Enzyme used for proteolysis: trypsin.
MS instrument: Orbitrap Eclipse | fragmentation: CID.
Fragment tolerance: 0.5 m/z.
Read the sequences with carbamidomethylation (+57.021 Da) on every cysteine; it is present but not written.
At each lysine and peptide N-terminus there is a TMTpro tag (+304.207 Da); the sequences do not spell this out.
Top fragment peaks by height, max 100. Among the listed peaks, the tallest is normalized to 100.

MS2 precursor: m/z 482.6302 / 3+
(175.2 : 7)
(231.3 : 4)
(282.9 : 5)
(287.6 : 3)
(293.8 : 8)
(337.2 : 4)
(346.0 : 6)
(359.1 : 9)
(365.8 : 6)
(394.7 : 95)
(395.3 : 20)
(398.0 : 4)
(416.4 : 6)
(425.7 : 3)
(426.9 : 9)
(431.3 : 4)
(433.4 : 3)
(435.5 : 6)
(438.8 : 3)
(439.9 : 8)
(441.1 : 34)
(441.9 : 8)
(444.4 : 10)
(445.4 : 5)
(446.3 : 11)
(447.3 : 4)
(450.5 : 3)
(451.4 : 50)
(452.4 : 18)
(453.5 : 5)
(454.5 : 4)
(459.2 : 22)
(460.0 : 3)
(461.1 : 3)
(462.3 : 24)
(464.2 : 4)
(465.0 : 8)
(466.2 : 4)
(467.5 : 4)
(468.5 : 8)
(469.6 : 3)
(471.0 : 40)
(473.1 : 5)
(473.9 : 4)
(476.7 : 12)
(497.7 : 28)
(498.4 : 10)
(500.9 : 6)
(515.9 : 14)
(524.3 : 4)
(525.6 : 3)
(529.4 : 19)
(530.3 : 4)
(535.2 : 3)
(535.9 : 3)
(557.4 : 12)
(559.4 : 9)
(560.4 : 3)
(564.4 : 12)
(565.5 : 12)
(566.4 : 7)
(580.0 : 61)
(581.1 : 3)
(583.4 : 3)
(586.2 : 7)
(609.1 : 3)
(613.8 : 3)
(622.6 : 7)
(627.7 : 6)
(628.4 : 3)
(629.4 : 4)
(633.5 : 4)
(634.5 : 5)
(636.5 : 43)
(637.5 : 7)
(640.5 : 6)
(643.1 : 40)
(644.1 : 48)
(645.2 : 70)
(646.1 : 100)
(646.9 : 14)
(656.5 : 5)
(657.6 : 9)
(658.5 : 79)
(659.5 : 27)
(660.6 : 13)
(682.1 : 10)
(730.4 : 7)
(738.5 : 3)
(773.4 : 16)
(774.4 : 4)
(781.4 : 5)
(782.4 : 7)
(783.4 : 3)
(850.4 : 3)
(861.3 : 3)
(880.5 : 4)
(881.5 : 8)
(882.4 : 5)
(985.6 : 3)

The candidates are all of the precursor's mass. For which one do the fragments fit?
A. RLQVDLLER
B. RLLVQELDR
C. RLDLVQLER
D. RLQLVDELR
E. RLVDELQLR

RLVDELQLR, option E.

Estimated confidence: very strong, 99%
Fragment matches: b4++ (394.7) | y5 (658.5) | b7++ (580.0) | b8++ (636.5) | y5 13C (659.5) | b5++ (459.2) | y4 (529.4) | y6 (773.4) | b6++ (515.9) | b2-NH3 (557.4) | prec-H2O+++ (476.7) | y1 (175.2) | y3 (416.4) | y4 13C (530.3) | y6 13C (774.4) | y8 (985.6)